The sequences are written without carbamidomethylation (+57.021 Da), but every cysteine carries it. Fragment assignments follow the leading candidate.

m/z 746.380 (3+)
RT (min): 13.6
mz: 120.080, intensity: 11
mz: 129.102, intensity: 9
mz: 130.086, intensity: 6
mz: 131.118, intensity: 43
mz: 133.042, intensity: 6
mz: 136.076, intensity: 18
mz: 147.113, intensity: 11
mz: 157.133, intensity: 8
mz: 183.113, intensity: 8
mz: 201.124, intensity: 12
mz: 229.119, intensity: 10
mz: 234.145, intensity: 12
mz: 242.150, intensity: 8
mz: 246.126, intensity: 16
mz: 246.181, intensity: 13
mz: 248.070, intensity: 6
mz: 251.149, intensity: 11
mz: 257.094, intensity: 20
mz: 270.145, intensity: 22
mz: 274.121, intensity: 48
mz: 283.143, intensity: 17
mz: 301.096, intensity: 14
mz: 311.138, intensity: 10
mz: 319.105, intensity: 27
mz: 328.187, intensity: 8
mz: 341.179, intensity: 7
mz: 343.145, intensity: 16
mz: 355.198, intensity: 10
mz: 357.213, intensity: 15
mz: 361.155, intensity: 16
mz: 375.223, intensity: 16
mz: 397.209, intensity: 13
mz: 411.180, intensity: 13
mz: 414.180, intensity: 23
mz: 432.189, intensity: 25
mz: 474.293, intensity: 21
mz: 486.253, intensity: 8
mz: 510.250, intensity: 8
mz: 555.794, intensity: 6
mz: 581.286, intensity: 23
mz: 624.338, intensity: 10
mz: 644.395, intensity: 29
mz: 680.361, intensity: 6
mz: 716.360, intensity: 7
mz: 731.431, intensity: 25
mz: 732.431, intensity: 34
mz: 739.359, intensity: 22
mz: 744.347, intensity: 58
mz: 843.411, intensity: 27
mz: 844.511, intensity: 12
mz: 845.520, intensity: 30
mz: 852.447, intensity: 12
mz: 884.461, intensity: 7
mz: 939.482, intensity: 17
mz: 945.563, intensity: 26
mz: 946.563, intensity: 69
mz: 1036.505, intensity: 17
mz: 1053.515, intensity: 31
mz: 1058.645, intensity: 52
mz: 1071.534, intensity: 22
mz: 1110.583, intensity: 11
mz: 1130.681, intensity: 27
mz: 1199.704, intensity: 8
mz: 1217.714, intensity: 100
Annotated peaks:
ion	m/z
b6	744.347
y9	1053.515
b7	843.411
b5	581.286
b9	1071.534
y6	739.359
immonium Y	136.076
y8	939.482
y9-NH3	1036.505
y3	397.209
b3	411.180
y2	234.145
y7	852.447
y1	147.113
b2	251.149
y5	624.338
y1-H2O	129.102
b4	510.250
VLD internal	328.187
a6	716.360
y1-NH3	130.086
immonium C(cam)	133.042
Rank 1: IHCVAYVLDINSIDNLYSK (0.99)
Theoretical neutral mass: 2236.1198 Da
Intensity explained: 29%
Cleavages seen: 15 of 18
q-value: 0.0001
Residues whose order the peaks leave open: I1-H2, L8-D9, N15-L16

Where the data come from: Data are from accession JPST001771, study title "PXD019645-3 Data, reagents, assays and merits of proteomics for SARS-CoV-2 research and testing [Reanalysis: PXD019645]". Sample details: material: cells. The sample was digested using trypsin. Instrument = Orbitrap Fusion Lumos.